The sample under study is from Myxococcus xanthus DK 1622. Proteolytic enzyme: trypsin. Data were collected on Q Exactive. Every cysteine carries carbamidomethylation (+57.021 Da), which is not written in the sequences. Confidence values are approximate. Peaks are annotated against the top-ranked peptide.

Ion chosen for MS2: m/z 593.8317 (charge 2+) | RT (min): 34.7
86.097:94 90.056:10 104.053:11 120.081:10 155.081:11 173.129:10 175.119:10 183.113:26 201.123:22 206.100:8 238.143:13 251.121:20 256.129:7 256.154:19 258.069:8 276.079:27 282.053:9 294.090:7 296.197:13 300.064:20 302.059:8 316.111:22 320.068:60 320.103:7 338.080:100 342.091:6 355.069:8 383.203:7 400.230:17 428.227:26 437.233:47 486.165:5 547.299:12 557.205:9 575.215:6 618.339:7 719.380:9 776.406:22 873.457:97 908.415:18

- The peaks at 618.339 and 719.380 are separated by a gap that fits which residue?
  It works out to 101.041, which fits threonine (T) (residue mass 101.048).

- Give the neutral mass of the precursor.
  Take the m/z, subtract 1.00728, multiply what remains by 2, and you get 1185.649 Da.

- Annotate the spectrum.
  175.119 y1 +R, 400.230 y3 +PQ, 547.299 y4 +F, 618.339 y5 +A, 719.380 y6 +T, 776.406 y7 +G, 873.457 y8 +P, 437.233 y8^2, 201.123 b2 +VT, 383.203 y3-NH3, 428.227 y8-H2O^2, 183.113 b2-H2O, 296.197 b3-H2O, 173.129 a2, 155.081 internal PG, 256.129 internal PGT, 86.097 L/I immonium, 120.081 F immonium

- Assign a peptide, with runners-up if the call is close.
  VTIPGTAFPQR - 0.99

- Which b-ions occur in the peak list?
  b2.

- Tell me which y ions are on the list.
  y1, y3, y4, y5, y6, y7 and y8.

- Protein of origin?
  Lipoprotein (MXAN_2722, Q1D8T4), residues 258 to 268.